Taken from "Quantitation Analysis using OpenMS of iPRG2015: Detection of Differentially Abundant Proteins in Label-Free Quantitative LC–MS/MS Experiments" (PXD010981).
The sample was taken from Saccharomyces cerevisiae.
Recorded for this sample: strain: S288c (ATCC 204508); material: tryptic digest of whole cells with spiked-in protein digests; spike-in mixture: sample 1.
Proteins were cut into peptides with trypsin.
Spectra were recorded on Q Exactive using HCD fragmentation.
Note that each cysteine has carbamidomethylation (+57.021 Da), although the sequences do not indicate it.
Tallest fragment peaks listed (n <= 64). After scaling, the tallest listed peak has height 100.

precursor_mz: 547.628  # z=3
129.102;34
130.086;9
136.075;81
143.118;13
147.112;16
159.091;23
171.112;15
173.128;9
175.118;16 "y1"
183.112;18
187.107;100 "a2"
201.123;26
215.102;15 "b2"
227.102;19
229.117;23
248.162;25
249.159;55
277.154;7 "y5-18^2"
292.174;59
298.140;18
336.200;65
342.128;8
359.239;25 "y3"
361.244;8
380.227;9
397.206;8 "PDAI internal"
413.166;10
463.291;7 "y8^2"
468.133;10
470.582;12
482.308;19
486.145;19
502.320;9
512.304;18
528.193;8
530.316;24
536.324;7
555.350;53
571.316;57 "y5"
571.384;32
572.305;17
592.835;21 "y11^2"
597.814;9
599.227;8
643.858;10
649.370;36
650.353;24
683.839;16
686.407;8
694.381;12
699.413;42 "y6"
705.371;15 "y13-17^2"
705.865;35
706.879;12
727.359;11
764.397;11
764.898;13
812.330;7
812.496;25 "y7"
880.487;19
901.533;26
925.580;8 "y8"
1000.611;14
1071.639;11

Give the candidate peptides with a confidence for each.
DVQNGSDLIKPDAIR (fairly high)
Probably mixed in: LDDPEAVSKDPLLTK [z=3] - 147.112 -> y1; 229.117 -> b2; 248.162 -> y2; 361.244 -> y3; 686.407 -> y6; 901.533 -> y8; 1071.639 -> y10